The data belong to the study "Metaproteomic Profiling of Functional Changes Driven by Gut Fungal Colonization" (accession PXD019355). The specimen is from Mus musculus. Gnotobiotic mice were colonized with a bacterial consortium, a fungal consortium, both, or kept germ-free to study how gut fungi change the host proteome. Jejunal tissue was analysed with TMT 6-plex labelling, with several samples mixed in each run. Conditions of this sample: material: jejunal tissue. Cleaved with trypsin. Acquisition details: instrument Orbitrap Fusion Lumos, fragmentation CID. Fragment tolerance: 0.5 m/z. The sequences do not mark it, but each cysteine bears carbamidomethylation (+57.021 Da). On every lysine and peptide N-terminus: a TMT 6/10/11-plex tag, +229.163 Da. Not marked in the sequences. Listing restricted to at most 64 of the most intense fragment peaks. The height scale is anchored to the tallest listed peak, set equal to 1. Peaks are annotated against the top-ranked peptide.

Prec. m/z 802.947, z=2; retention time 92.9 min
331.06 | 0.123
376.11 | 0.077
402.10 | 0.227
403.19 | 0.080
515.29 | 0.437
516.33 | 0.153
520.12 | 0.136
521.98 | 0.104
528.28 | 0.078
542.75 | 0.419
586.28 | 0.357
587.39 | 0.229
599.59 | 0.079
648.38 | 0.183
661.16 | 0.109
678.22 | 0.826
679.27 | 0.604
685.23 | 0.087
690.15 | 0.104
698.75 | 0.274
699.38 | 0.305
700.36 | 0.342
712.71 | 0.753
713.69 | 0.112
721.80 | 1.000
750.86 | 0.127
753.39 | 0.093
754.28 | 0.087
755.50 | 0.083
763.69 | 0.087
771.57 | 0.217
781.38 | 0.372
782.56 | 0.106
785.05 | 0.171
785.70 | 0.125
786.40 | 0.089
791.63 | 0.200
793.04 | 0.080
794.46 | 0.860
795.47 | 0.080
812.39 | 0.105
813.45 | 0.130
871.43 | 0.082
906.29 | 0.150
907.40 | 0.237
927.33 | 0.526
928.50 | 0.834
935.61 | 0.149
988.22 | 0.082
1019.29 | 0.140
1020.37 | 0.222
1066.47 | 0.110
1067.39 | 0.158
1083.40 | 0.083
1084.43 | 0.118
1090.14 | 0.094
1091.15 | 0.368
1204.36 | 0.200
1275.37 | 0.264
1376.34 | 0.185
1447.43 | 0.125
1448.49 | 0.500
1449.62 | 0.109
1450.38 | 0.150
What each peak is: 678.22: y5; 906.29: y7 +LD; 1019.29: y8 +L; 331.06: b1 +T; 402.10: b2 +A; 515.29: b3 +L; 586.28: b4 +A; 699.38: b5 +L; 812.39: b6 +L; 542.75: b8^2 +DR; 1066.47: b8-NH3; 403.19: b2+i; 516.33: b3+i
Peptide matches: {"TALALLDRPNEY": "confident"}
PTMs: only the fixed ones | Formula: C69[13C]4H118N17[15N]O22 | Calculated mass: 1603.8773 Da | Matched intensity: 23% | Cleavages seen: 8 of 11 | Order taken from the database: P9-Y12